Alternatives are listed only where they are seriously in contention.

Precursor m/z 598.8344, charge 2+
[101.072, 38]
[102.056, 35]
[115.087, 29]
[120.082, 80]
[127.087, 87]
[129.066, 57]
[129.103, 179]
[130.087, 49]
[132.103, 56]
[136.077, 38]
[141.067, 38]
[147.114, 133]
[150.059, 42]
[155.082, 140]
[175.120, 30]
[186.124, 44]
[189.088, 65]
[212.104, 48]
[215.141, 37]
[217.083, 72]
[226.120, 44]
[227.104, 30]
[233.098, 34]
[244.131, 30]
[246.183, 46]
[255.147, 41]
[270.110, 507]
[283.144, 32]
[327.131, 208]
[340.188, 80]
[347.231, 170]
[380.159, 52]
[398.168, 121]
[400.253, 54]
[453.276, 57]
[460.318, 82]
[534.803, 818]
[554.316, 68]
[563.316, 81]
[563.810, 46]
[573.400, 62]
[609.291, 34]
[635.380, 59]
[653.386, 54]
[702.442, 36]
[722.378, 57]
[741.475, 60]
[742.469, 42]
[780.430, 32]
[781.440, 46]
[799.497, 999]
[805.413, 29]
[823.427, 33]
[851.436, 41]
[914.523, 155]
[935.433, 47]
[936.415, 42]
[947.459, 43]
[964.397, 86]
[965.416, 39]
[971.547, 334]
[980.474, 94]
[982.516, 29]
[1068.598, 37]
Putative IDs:
  AGPGDPELITVK [near certain]
Elemental formula: C53H89N13O18; Theoretical neutral mass: 1195.6449 Da; Error: +7.8 ppm; Share of listed intensity explained: 77%; Bond coverage: 11 of 11; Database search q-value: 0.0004; Observed mass: 1195.654 Da; Cleavage: one end was not made by the enzyme; Residues whose order the peaks leave open: none
Matched peaks: 101.072 -> a2 | 102.056 -> imm E | 127.087 -> GP-CO internal | 129.066 -> b2 | 129.103 -> y1-H2O | 130.087 -> y1-NH3 | 147.114 -> y1 | 155.082 -> GP internal | 212.104 -> GPG internal | 215.141 -> IT internal | 226.120 -> b3 | 227.104 -> PE internal | 246.183 -> y2 | 255.147 -> a4 | 270.110 -> PGD internal | 283.144 -> b4 | 327.131 -> GPGD internal | 340.188 -> PEL internal | 347.231 -> y3 | 380.159 -> b5-H2O | 398.168 -> b5 | 400.253 -> y7++ | 453.276 -> PELI internal | 460.318 -> y4 | 534.803 -> y10++ | 563.316 -> y11++ | 573.400 -> y5 | 609.291 -> PGDPEL internal | 653.386 -> PELITV internal | 702.442 -> y6 | 799.497 -> y7 | 914.523 -> y8 | 971.547 -> y9 | 1068.598 -> y10

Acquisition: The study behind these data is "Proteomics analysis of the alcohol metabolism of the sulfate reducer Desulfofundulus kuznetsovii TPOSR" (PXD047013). Sample from Desulfofundulus sp. TPOSR. Sample details: strain: TPOSR (DSM 110707); genome: GCF_011393055.1; material: cells; time: mid-exponential phase. The protease used was trypsin. MS instrument: Orbitrap Exploris 480 | fragmentation: HCD.